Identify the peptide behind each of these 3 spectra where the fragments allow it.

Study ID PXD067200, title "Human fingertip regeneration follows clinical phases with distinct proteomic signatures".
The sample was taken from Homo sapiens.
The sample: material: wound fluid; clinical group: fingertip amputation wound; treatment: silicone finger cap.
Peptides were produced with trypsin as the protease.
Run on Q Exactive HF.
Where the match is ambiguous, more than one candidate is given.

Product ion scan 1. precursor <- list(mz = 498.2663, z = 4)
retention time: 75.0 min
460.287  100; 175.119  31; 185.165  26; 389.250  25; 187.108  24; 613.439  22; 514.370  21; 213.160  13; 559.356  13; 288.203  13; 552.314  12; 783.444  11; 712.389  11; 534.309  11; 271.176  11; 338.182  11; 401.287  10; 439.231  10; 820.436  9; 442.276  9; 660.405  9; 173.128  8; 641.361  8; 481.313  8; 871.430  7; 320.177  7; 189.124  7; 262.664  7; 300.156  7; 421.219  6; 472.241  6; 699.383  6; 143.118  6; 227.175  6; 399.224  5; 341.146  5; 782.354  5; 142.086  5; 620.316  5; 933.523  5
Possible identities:
1. SLHTLFGDK[Carboxymethyl]LC[Carbamidomethyl]TVATLR [likely]
Observed mass: 1989.036 Da
Annotation:
  460.287 y4
  175.119 y1
  389.250 y3
  559.356 y5
  288.203 y2
  552.314 b5
  271.176 y2-NH3
  338.182 b3
  439.231 b4
  820.436 y7
  442.276 y4-H2O
  660.405 y6
  173.128 a2
  871.430 b8
  421.219 b4-H2O
  472.241 int. GDK[Carboxymethyl]L
  699.383 b6
  933.523 y8

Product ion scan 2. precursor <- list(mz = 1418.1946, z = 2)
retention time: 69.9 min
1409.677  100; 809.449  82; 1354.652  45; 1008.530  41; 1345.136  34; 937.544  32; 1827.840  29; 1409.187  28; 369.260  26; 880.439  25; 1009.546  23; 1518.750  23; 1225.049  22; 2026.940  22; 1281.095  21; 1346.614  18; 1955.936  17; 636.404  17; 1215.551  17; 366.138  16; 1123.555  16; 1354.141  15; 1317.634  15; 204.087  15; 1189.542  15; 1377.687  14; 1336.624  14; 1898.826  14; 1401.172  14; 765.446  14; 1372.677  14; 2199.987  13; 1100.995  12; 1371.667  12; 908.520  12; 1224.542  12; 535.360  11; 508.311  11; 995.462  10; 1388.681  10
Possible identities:
1. LVRPEVDVMC[Carbamidomethyl]TAFH[Carbamidomethyl]DNEETFLKK [probable]
Share of listed intensity explained: 71% | Bond coverage: 13 of 22 | Observed mass: 2834.375 Da
Annotation:
  1409.677 parent-NH3 2+
  809.449 b7
  1354.652 b12-NH3
  1008.530 y8
  1345.136 b22 2+
  1827.840 b15
  1409.187 parent-H2O 2+
  369.260 b3
  1518.750 b13
  1225.049 y20-H2O 2+
  2026.940 y16
  1281.095 b21 2+
  636.404 y5
  1215.551 b20-H2O 2+
  1123.555 y9
  1317.634 y10
  1336.624 b22-NH3 2+
  765.446 y6
  1372.677 b12 iso1
  2199.987 b18
  1371.667 b12
  908.520 b8
  1224.542 b20 2+
  535.360 y4

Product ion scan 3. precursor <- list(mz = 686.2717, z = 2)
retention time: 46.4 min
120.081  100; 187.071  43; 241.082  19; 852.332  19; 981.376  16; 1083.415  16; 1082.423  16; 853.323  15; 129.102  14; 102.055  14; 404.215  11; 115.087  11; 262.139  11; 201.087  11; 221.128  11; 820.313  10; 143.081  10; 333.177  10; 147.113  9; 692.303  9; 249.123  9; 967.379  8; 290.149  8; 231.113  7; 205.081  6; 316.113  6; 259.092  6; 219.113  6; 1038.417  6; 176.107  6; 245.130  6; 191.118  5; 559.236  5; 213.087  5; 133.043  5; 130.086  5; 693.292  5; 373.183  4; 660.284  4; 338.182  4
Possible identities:
1. ADDKETC[Carbamidomethyl]FAEEG [confident]
Share of listed intensity explained: 42% | Bond coverage: 7 of 11 | Observed mass: 1370.529 Da | Termini: one end was not made by the enzyme
Annotation:
  120.081 F immonium
  187.071 b2
  102.055 E immonium
  820.313 b7
  967.379 b8
  205.081 y2
  316.113 y3-H2O
  1038.417 b9
  559.236 b5
  133.043 C(cam) immonium
  660.284 b6